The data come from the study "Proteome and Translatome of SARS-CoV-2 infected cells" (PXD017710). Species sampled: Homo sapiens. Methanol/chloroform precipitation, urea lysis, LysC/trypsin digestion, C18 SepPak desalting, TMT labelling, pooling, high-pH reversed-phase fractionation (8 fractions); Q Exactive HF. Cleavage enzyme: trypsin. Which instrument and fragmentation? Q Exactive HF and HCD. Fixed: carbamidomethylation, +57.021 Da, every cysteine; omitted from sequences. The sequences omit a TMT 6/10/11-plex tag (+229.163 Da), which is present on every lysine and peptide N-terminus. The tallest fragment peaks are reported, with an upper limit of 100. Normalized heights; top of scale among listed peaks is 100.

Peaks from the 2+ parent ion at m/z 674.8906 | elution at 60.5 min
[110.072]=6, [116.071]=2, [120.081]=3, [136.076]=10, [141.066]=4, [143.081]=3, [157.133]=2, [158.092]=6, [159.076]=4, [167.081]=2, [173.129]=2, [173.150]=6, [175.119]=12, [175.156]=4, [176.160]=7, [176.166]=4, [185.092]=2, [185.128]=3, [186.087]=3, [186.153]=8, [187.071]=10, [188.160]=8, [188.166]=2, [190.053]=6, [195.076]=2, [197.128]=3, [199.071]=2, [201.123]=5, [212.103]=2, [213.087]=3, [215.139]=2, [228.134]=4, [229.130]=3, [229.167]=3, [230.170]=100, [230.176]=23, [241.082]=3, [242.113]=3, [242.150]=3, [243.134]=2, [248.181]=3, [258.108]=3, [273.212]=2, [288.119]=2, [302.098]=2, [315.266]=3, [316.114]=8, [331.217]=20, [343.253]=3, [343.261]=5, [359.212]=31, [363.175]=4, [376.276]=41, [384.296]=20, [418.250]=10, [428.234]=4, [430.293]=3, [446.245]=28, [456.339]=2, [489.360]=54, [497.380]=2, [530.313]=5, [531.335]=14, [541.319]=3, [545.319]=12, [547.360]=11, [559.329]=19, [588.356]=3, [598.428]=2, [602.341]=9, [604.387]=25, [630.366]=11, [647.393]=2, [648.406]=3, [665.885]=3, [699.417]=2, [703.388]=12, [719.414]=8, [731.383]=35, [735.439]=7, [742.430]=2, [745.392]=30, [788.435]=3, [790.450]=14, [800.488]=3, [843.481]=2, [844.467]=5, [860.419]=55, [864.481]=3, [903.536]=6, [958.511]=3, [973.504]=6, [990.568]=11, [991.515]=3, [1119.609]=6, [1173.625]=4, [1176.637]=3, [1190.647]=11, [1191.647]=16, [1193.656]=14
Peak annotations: 376.276 y1, 489.360 y2, 604.387 y3, 719.414 y4, 790.450 y5, 903.536 y6, 990.568 y7, 359.212 b1, 446.245 b2, 559.329 b3, 630.366 b4, 745.392 b5, 860.419 b6, 973.504 b7, 428.234 b2-H2O, 541.319 b3-H2O, 331.217 a1, 418.250 a2, 531.335 a3, 665.885 p-H2O++, 157.133 internal LA-CO, 159.076 internal AD-CO, 173.129 internal SL-CO, 185.128 internal LA, 187.071 internal AD, 201.123 internal SL, 302.098 internal ADD, 230.170 whole tag
Best candidate: ESLADDLK, 99%
Modified residues: only the fixed ones; Chemical formula: C53[13C]8H103N11[15N]2O20; Precursor error: +1.1 ppm; Cleavages seen: 7 of 7; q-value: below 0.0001; Protein match: WD repeat, SAM and U-box domain-containing protein 1 (WDSUB1, Q8N9V3); Protein's organism: Homo sapiens